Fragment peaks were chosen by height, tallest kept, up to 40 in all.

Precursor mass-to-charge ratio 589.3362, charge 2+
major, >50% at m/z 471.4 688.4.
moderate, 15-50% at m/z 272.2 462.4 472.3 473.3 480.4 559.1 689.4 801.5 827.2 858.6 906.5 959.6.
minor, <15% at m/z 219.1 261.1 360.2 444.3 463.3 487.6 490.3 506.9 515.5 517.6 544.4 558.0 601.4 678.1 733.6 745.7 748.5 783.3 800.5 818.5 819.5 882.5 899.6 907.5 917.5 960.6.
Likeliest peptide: FATGISQIVNK
Confidence: 0.99
Could also be: nothing close
Monoisotopic mass: 1176.6503 Da
Bond coverage: 8 of 10
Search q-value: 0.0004
Observed mass: 1176.658 Da
Peptide ends: one end was not made by the enzyme
Order not shown by the fragments: F1-A2, N10-K11
Peak assignments: y2 +NK at 261.1 | y3 +V at 360.2 | y4 +I at 473.3 | y5 +Q at 601.4 | y6 +S at 688.4 | y7 +I at 801.5 | y8 +G at 858.6 | y9 +T at 959.6 | y9^2 at 480.4 | b2 +FA at 219.1 | b5 +TGI at 490.3 | b8 +SQI at 818.5 | b9 +V at 917.5 | y9-H2O^2 at 471.4 | b8-H2O at 800.5 | b9-H2O at 899.6 | y6 iso1 at 689.4 | b8 iso1 at 819.5 | y9 iso1 at 960.6

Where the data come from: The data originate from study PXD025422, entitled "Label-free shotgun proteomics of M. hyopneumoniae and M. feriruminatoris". Organisms in this study: Mesomycoplasma hyopneumoniae 232 and Mycoplasma feriruminatoris. Recorded for this sample: strain: 232; material: cells; medium: Hayflick medium without glucose with 0.5% sodium pyruvate; time: 48 h growth. The peptides come from proteins digested with trypsin. Recorded with CID fragmentation (instrument: LTQ Orbitrap Velos). MS2 resolution: low (0.5 m/z tolerance).